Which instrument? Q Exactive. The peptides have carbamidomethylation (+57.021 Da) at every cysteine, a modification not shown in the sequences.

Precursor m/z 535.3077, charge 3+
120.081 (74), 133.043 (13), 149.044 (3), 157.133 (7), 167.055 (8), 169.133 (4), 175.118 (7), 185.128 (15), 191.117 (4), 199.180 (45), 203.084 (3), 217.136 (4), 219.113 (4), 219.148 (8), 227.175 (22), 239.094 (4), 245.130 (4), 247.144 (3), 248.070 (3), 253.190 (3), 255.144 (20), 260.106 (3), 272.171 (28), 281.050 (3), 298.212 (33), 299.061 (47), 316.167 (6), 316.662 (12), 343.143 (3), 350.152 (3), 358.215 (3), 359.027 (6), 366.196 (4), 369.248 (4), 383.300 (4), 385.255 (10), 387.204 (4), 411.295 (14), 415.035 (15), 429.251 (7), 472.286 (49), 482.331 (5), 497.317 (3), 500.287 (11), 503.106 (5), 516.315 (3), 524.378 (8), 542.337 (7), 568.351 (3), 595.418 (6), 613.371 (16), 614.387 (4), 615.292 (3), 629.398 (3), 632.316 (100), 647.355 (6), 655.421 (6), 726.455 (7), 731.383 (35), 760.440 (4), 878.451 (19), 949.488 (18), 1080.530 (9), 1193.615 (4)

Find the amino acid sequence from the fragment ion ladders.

The uncharged mass of the precursor at m/z 535.3077 (3+) is 1602.901 Da.

y ladder from the C-terminus, baseline water + proton = 19.018:
y1 175.118: +156.100 = R
y2 272.171: +97.053 = P
y3 385.255: +113.084 = L/I
y4 472.286: +87.031 = S
y5 632.316: +160.030 = C(+57.02)
y6 731.383: +99.067 = V
y7 878.451: +147.068 = F
y8 949.488: +71.037 = A
y9 1080.530: +131.042 = M
y10 1193.615: +113.085 = L/I
Interval from the last y ion to the full peptide (MH+): 410.29 = a gap of unknown composition

b-ion series, N-terminus onward, starting at 1.007 (a proton):
b2 227.175: +226.168 = possibly L/I + L/I
b3 298.212: +71.037 = A
b4 411.295: +113.083 = L/I
b5 524.378: +113.083 = L/I
b6 655.421: +131.043 = M
b7 726.455: +71.034 = A

What the steps support is [gap 226.168]ALLMAFVCSLPR; they leave the rest open. Each L may be isoleucine.

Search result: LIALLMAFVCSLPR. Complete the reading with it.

The gap of 226.168 is LI, calculated 226.168.
Total: 1602.899 Da calculated, 1602.901 Da from the precursor.

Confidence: 99%
Matched peaks: 175.118 y1 | 272.171 y2 | 385.255 y3 | 472.286 y4 | 632.316 y5 | 316.662 y5^2 | 731.383 y6 | 366.196 y6^2 | 878.451 y7 | 949.488 y8 | 1080.530 y9 | 1193.615 y10 | 227.175 b2 | 298.212 b3 | 411.295 b4 | 524.378 b5 | 655.421 b6 | 726.455 b7 | 255.144 y2-NH3 | 615.292 y5-NH3 | 199.180 a2 | 383.300 a4 | 157.133 internal IA-CO | 185.128 internal IA | 191.117 internal AF-CO | 203.084 internal MA | 217.136 internal LM-CO | 219.113 internal AF | 219.148 internal FV-CO | 245.130 internal LM | 247.144 internal FV | 248.070 internal CS | 260.106 internal VC | 316.167 internal LMA | 350.152 internal MAF | 358.215 internal LLM | 429.251 internal ALLM | 120.081 imm. F | 133.043 imm. C(cam)